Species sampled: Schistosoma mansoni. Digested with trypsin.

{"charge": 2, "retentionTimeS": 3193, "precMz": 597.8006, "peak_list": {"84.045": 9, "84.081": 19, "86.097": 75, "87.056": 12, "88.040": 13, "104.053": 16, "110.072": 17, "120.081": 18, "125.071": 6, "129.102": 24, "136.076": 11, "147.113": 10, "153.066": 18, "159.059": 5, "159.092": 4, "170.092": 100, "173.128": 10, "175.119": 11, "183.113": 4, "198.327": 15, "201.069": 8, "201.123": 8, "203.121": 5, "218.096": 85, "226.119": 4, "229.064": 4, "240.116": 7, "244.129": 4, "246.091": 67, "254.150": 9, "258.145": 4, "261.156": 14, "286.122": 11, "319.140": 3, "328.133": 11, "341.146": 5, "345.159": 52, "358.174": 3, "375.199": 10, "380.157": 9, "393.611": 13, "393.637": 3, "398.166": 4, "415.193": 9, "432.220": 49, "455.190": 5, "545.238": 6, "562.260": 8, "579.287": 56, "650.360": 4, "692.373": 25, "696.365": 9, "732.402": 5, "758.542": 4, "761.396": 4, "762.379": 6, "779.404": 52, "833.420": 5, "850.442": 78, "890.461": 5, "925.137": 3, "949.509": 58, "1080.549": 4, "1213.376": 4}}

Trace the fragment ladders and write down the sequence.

In neutral form, the 2+ precursor at m/z 597.8006 has a mass of 1193.587 Da.

We read the y series from the C-terminus, starting from water plus a proton (19.018):
y1 147.113: +128.095 = K
y2 261.156: +114.043 = N
y3 375.199: +114.043 = N
y4 432.220: +57.021 = G
y5 579.287: +147.067 = F
y6 692.373: +113.086 = L/I
y7 779.404: +87.031 = S
y8 850.442: +71.038 = A
y9 949.509: +99.067 = V
y10 1080.549: +131.040 = M
Delta (MH+ - last y): 114.04 = N

b series, reading in from the N-terminus, initial value a proton (1.007):
b2 246.091: +245.084 = perhaps M + N (order unknown)
b3 345.159: +99.068 = V

matched_peptide = NMVASLFGNNK; calculated_mass = 1193.586 Da. Note that the steps do not separate L from I.

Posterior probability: 99%
Assignments:
mz,ion
147.113,y1
261.156,y2
375.199,y3
432.220,y4
579.287,y5
692.373,y6
779.404,y7
850.442,y8
949.509,y9
1080.549,y10
246.091,b2
345.159,b3
129.102,y1-H2O
244.129,y2-NH3
358.174,y3-NH3
415.193,y4-NH3
562.260,y5-NH3
761.396,y7-H2O
762.379,y7-NH3
833.420,y8-NH3
229.064,b2-NH3
328.133,b3-NH3
87.056,a1
218.096,a2
173.128,int. SL-CO
183.113,int. SL-H2O
201.123,int. SL
258.145,int. VAS
319.140,int. FGN
84.081,imm(K-NH3)
86.097,imm(L/I)
104.053,imm(M)
120.081,imm(F)